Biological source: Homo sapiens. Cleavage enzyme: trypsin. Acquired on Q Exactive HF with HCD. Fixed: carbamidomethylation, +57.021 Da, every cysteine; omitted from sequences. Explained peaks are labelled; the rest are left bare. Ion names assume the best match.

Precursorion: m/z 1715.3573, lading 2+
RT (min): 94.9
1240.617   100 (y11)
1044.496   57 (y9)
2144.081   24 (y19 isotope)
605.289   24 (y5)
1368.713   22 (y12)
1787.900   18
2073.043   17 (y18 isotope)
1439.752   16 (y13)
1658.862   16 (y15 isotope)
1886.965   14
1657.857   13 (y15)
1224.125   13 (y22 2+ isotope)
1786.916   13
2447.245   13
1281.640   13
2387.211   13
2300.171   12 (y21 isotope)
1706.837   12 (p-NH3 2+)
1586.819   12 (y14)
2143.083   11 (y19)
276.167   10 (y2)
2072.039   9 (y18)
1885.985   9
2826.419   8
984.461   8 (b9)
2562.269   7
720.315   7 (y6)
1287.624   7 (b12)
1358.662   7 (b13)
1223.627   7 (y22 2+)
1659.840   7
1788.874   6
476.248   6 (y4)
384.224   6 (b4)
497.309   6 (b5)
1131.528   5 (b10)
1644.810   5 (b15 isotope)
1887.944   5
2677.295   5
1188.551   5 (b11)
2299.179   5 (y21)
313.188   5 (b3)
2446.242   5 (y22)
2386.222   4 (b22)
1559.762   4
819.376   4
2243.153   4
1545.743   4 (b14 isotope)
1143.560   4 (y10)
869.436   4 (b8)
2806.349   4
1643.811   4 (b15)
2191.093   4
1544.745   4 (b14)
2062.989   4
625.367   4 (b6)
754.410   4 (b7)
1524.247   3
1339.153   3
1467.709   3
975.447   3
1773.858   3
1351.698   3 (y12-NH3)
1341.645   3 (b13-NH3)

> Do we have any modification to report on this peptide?
None to report.

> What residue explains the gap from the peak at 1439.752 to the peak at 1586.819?
The spacing of 147.067 matches phenylalanine (F), whose residue mass is 147.068.

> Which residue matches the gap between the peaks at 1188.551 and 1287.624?
Measured gap 99.073 versus residue mass 99.068: a match to valine (V).

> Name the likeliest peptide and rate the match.
LAQALQEDDFGVAWVEAFAKPVPQVDEAETR
ID confidence: 0.99

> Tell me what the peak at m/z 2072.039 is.
That's y18 at m/z 2072.039, in other words the last 18 residues (WVEAFAKPVPQVDEAETR), charge 1+.

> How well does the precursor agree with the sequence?
The expected m/z is 1715.3517, making the error +3.3 ppm.